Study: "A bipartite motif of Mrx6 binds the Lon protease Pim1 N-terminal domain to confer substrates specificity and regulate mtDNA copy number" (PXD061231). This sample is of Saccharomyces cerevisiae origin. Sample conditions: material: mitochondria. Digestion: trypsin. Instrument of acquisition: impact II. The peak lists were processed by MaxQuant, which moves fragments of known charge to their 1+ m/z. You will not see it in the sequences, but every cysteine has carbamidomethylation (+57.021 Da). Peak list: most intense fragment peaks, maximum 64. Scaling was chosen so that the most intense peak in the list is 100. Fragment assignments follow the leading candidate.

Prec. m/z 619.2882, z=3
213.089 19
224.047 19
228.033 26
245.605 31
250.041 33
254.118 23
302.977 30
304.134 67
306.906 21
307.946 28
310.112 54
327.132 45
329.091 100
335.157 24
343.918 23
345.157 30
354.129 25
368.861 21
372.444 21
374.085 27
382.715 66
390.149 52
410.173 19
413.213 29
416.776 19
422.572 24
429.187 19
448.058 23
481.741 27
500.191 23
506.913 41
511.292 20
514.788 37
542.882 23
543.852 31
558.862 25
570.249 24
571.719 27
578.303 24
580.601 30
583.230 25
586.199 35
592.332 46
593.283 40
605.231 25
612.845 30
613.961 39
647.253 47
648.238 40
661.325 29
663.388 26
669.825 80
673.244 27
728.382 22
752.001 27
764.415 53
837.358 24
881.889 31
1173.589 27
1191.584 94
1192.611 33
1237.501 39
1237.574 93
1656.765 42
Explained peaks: 592.332 [y5], 764.415 [y7 +TA], 382.715 [y7(2+)], 1191.584 [y11], 669.825 [y12(2+) +F], 390.149 [b3 +QTC], 481.741 [y9-H2O(2+)], 1173.589 [y11-H2O], 661.325 [y12-NH3(2+)], 213.089 [b2-NH3], 500.191 [b4-H2O], 647.253 [b5-H2O], 648.238 [b5-NH3], 327.132 [int PND]
Putative peptide: QTCQFPNDTTAETSKK [strong, 90%]
Modified residues: only the fixed ones; Elemental formula: C76H122N22O30S; Calculated mass: 1854.8418 Da; Precursor mass error: +0.5 ppm; Intensity explained: 29%; Bond coverage: 5 of 15; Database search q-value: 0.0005; Source protein: Putative uncharacterized protein YOL114C (YOL114C, Q12322); Position in protein: 154-169; Measured neutral mass: 1854.843 Da; Order not shown by the fragments: Q1-C3, P6-T9, T10-A11, E12-K16